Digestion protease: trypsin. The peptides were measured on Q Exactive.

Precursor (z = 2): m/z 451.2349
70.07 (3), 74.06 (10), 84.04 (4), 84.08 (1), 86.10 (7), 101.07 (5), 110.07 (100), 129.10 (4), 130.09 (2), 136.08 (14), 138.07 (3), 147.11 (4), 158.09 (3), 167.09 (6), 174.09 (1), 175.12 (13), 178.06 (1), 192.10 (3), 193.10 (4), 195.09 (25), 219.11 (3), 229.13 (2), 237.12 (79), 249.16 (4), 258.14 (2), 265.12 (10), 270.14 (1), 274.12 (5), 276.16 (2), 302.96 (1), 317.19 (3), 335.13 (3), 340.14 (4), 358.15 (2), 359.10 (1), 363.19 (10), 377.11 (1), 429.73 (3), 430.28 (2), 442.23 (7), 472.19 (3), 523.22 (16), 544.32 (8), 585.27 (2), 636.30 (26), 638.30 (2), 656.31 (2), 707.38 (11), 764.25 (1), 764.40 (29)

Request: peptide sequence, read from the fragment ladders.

Taking the precursor at m/z 451.2349 with its charge of 2+, we get a neutral mass of 900.455 Da.

We read the y series from the C-terminus, starting from water plus a proton (19.018):
y1 175.12: +156.10 = R
y3 317.19: +142.07 = perhaps A + A
y4 430.28: +113.09 = L/I
y5 544.32: +114.04 = N
y6 707.38: +163.06 = Y
y7 764.40: +57.02 = G
From the last y ion to the intact peptide (MH+): 137.06 = H

b series from the N-terminal end, starting value H+ (1.007):
b2 195.09: +194.08 = a gap (could be G + H, in either order)
b3 358.15: +163.06 = Y
b4 472.19: +114.04 = N
b5 585.27: +113.08 = L/I
b6 656.31: +71.04 = A
Last b ion to whole peptide (MH+, less water): 227.14 = a gap (could be A + R, or L/I + N, or Q + V, in either order)

Joining the ladders at b 656.31 and y 175.12: 71.04 = A

Assigned peptide HGYNLAAR, theoretical mass 900.457 Da. The masses do not tell L from I, so that choice is not read from the ladders.

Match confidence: near certain
Fragment assignments: 175.12 [y1+], 317.19 [y3+], 430.28 [y4+], 544.32 [y5+], 707.38 [y6+], 764.40 [y7+], 195.09 [b2+], 358.15 [b3+], 472.19 [b4+], 585.27 [b5+], 656.31 [b6+], 158.09 [y1-NH3+], 229.13 [y2-NH3+], 340.14 [b3-H2O+], 638.30 [b6-H2O+], 167.09 [a2+], 442.23 [p-H2O++], 335.13 [int(GYN)], 86.10 [imm(L/I)], 110.07 [imm(H)], 136.08 [imm(Y)]